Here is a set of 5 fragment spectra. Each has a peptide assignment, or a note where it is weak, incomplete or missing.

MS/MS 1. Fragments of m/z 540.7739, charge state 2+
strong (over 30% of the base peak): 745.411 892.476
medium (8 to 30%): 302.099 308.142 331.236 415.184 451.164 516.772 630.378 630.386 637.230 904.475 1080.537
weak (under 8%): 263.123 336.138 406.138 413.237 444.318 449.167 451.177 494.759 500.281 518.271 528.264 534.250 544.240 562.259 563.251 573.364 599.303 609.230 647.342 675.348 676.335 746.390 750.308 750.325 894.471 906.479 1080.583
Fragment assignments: int(DGE) 302.099; a2 308.142; y3 331.236; b2 336.138; int(GELI) 413.237; int(DGEL) 415.184; y4 444.318; int(FDGE) 449.167; b3 451.164; y5 573.364; a5 609.230; y6 630.378; b5 637.230; y7 745.411; b6 750.308; y8 892.476; p 1080.537
What it could be: {"(cam)-MFDGELIAK": "75%", "M(cam)FDGELIAK": "15%"}
From protein: Phage protein (A0A6M4B7G0)
Observed mass: 1079.533 Da

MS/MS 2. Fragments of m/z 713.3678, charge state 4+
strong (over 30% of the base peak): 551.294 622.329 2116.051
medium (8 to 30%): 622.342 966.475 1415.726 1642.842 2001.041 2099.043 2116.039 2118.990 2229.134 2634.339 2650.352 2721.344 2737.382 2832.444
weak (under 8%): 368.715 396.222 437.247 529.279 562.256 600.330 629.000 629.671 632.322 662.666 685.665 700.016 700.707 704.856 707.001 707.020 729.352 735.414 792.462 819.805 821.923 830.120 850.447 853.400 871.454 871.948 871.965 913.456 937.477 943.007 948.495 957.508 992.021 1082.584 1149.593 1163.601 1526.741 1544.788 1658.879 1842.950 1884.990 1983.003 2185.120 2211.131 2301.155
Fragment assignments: y3 437.247; y4 551.294; y5 622.329; y17^3 629.000; y6 735.414; b14^2 821.923; y7 850.447; b15^2 871.454; b15^2 isotope 871.948; b16-17^2 913.456; y8 937.477; y17^2 943.007; b17-18^2 948.495; b17^2 957.508; b8 966.475; b18-18^2 992.021; b13-17 1526.741; b14 1642.842; y15 1658.879; b16 1842.950; y17 1884.990; b18-18 1983.003; b18 2001.041; b19-17 2099.043; b19 2116.051; b20-18 2211.131; b20 2229.134; y23 2650.352; y24 2737.382
What it could be: {"ISSLHWQNPEITHVVTASDIANYVR": "99%"}
Modifications: none
Molecular formula: C127H196N36O39
Mass error: -1.4 ppm
Cleavages seen: 13 of 24
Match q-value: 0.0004
From protein: Phage protein (A0A6M4B7G0)
Observed mass: 2849.442 Da

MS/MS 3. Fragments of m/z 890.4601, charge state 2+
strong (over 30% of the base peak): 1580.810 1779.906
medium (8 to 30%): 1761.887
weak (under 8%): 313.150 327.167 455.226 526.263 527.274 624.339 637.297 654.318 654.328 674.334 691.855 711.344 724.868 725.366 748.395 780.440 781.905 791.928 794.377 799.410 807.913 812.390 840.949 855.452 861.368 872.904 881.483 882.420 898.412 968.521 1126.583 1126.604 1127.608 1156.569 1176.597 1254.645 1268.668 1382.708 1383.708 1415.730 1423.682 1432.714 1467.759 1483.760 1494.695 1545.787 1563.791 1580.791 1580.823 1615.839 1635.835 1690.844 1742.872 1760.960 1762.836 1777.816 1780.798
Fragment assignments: y2 313.150; int(QPT) 327.167; int(QPTQ) 455.226; b5 526.263; y5 624.339; b6-17 637.297; b6 654.318; y12^2 691.855; b7 711.344; b14-18^2 725.366; y6 780.440; y14-18^2 781.905; b8-18 794.377; b15-17^2 799.410; b15^2 807.913; b8 812.390; y7 881.483; y8 968.521; y10 1126.583; b11 1156.569; y11 1254.645; y12 1382.708; y12 isotope 1383.708; b14 1467.759; y13 1483.760; y14-17 1563.791; y14 1580.810; y15-18 1690.844; p 1779.906
What it could be: {"AQPTQQGTSTRPTIFF": "99%"}
Modifications: none
Molecular formula: C79H122N22O25
Mass error: +5.9 ppm
Cleavages seen: 12 of 15
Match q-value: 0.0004
From protein: Phage protein (A0A6M4B7G0)
Observed mass: 1778.906 Da

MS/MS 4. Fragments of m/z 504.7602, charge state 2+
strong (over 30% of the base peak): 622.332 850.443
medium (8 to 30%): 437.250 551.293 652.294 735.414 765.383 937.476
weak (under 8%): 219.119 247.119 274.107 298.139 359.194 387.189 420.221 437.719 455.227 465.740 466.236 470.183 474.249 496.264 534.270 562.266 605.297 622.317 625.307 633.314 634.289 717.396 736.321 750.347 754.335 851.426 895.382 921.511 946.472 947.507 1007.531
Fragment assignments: b3 274.107; a4 359.194; b4 387.189; y3-17 420.221; y3 437.250; y4-17 534.270; y4 551.293; y5-17 605.297; y5 622.332; y6 735.414; y7 850.443; y8 937.476
What it could be: {"ASDIANYVR": "99%"}
Modifications: none
Molecular formula: C43H69N13O15
Mass error: +2.2 ppm
Cleavages seen: 6 of 8
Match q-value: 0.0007
From protein: Phage protein (A0A6M4B7G0)
Observed mass: 1007.506 Da

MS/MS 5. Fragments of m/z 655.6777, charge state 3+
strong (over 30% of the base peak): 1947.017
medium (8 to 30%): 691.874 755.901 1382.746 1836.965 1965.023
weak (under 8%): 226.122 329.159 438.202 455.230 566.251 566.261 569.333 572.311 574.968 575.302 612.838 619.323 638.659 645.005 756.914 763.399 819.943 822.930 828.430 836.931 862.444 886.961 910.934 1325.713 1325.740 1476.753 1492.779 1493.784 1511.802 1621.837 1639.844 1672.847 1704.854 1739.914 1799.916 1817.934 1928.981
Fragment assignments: b2 226.122; b4-17 438.202; b4 455.230; b5-17 566.261; y9^2 569.333; y10^2 612.838; y12^2 691.874; y13^2 755.901; b14-18^2 763.399; y14^2 819.943; b15-18^2 836.931; y11 1325.713; y12 1382.746; y13-18 1492.779; y13-17 1493.784; y14-17 1621.837; b15-18 1672.847; y15 1739.914; y16 1836.965; p 1965.023
What it could be: {"QPTQQGTSTRPTIFFQK": "99%"}
Modifications: none
Molecular formula: C87H137N25O27
Mass error: -0.2 ppm
Cleavages seen: 8 of 16
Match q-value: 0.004
From protein: Phage protein (A0A6M4B7G0)
Observed mass: 1964.011 Da

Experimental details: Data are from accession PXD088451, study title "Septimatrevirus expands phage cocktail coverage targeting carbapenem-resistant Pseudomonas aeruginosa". Proteolysis: trypsin. Spectrometer: timsTOF HT.